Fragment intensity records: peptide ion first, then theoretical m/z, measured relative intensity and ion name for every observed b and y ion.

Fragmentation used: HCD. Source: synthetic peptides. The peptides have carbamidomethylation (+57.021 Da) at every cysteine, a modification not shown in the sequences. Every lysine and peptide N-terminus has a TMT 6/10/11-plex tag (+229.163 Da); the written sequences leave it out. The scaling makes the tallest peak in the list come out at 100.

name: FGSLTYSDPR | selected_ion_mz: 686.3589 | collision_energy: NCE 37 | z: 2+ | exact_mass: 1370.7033
m/z	intensity	Annotation
175.119	21	y1+
272.172	100	y2+
377.239	5	b1+
434.260	3	b2+
521.292	9	b3+
634.376	7	b4+
735.424	6	b5+
898.487	3	b6+
985.519	2	b7+
1100.546	20	b8+
$$$$

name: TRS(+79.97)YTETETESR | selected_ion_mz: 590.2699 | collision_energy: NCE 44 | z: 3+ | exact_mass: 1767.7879
m/z	intensity	Annotation
175.119	66	y1+
244.163	34	b2++
262.151	100	y2+
327.662	6	b3++
331.218	12	b1+
391.194	8	y3+
487.319	7	b2+
492.241	27	y4+
621.284	16	y5+
722.332	27	y6+
851.374	12	y7+
952.422	7	y8+
$$$$

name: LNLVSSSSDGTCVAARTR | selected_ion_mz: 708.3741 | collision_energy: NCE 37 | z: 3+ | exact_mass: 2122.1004
m/z	intensity	Annotation
175.119	20	y1+
276.167	6	y2+
287.675	2	y5++
343.254	20	b1+
417.224	5	y7++
432.268	2	y3+
457.297	21	b2+
467.748	4	y8++
496.259	100	y9++
503.305	3	y4+
553.772	3	y10++
570.381	33	b3+
574.342	10	y5+
597.288	4	y11++
640.804	4	y12++
669.450	30	b4+
673.410	4	y6+
684.320	5	y13++
727.836	11	y14++
756.482	12	b5+
777.370	9	y15++
833.441	6	y7+
833.912	4	y16++
843.514	7	b6+
890.934	13	y17++
930.546	6	b7+
975.002	6	b17++
991.510	8	y9+
1132.605	15	b9+
1189.626	4	b10+
$$$$

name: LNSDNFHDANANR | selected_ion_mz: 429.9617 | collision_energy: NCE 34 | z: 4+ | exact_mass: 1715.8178
m/z	intensity	Annotation
175.119	38	y1+
289.162	19	y2+
330.657	4	y6++
360.199	26	y3+
399.186	43	y7++
472.720	20	y8++
474.242	29	y4+
529.742	8	y9++
545.279	55	y5+
586.780	8	b8++
622.299	4	b9++
660.306	100	y6+
679.320	5	b10++
797.365	21	y7+
944.433	2	y8+
$$$$

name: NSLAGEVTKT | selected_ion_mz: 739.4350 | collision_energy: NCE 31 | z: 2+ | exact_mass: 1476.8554
m/z	intensity	Annotation
344.213	63	b1+
431.245	63	b2+
477.323	32	y2+
544.329	74	b3+
578.371	58	y3+
615.366	70	b4+
672.388	25	b5+
677.440	49	y4+
679.906	100	b9++
801.430	75	b6+
806.482	15	y5+
863.504	93	y6+
900.499	44	b7+
934.541	97	y7+
1001.547	27	b8+
1047.625	33	y8+
1134.657	44	y9+
$$$$

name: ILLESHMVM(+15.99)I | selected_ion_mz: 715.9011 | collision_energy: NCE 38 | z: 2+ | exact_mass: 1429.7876
m/z	intensity	Annotation
279.137	15	y2+
343.254	13	b1+
378.206	4	y3+
456.338	14	b2+
461.782	100	b6++
527.302	30	b7++
569.422	12	b3+
576.836	12	b8++
650.354	4	b9++
698.465	27	b4+
785.497	55	b5+
922.556	9	b6+
1053.596	3	b7+
$$$$

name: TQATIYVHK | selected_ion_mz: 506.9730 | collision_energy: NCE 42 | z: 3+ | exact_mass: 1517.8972
m/z	intensity	Annotation
257.171	60	y2++
306.705	5	y3++
331.218	12	b1+
376.276	100	y1+
388.237	2	y4++
459.276	34	b2+
513.335	82	y2+
530.314	50	b3+
612.403	22	y3+
631.361	94	b4+
744.445	39	b5+
775.466	9	y4+
888.550	2	y5+
907.509	14	b6+
1006.577	1	b7+
$$$$